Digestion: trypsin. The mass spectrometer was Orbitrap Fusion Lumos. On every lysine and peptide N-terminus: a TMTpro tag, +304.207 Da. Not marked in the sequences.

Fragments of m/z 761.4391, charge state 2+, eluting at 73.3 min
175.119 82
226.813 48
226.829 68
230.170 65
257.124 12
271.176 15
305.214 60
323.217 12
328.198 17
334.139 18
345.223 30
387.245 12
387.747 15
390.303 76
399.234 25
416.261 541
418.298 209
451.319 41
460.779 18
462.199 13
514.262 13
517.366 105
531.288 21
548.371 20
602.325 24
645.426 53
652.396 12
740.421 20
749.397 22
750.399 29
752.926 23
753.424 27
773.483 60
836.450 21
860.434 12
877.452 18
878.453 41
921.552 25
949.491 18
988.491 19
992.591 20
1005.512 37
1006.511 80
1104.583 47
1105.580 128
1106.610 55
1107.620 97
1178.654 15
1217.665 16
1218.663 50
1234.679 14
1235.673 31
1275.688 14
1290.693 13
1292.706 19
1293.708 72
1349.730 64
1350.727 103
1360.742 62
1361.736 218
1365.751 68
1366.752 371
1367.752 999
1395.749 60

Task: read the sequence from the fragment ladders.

The precursor ion (m/z 761.4391, charge 2+) has a neutral mass of 1520.864 Da.

y ions read from the C-terminal end; the starting point is water plus a proton (19.018):
y1 175.119: +156.101 = R
y3 345.223: +170.104 = a gap that fits A + V, or G + L/I (order open)
y4 416.261: +71.038 = A
y5 531.288: +115.027 = D
y6 602.325: +71.037 = A
y7 749.397: +147.072 = F
y8 877.452: +128.055 = Q
y9 1005.512: +128.060 = Q
y10 1104.583: +99.071 = V
Step from the last y ion to MH+: 417.29 = L/I with the terminal +304.21

The b series goes from the N-terminus, and its starting value is a proton (1.007):
b1 418.298: +417.291 = L/I with the terminal +304.21
b2 517.366: +99.068 = V
b3 645.426: +128.060 = Q
b4 773.483: +128.057 = Q
b(n) 1106.610: +333.127 = a gap that fits M(+15.99) + W (order open)
b(n) 1234.679: +128.069 = a gap that fits Q, or A + G (order open)
Step from the final b ion to the whole peptide (MH+ - H2O): 269.18 = a gap that fits L/I + R (order open)

b 1234.679 plus y 345.223 differs from the neutral mass plus two protons by 57.02 = G
b 1234.679 plus y 175.119 differs from the neutral mass plus two protons by 113.08 = L/I

The peptide assignment is LVQQFADAGIR, for which the calculated mass is 1520.864 Da. The ladders do not distinguish L from I.

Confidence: 99%
What each peak is:
| m/z | ion |
|---|---|
| 175.119 | y1 |
| 345.223 | y3 |
| 416.261 | y4 |
| 531.288 | y5 |
| 602.325 | y6 |
| 749.397 | y7 |
| 877.452 | y8 |
| 1005.512 | y9 |
| 1104.583 | y10 |
| 418.298 | b1 |
| 517.366 | b2 |
| 645.426 | b3 |
| 773.483 | b4 |
| 1106.610 | b7 |
| 1234.679 | b9 |
| 271.176 | y2-NH3 |
| 328.198 | y3-NH3 |
| 399.234 | y4-NH3 |
| 514.262 | y5-NH3 |
| 988.491 | y9-NH3 |
| 390.303 | a1 |
| 752.926 | prec-NH3^2 |
| 334.139 | int(FAD) |
| 462.199 | int(QFAD) |
| 305.214 | whole tag |
| 753.424 | prec-NH3^2 isotope |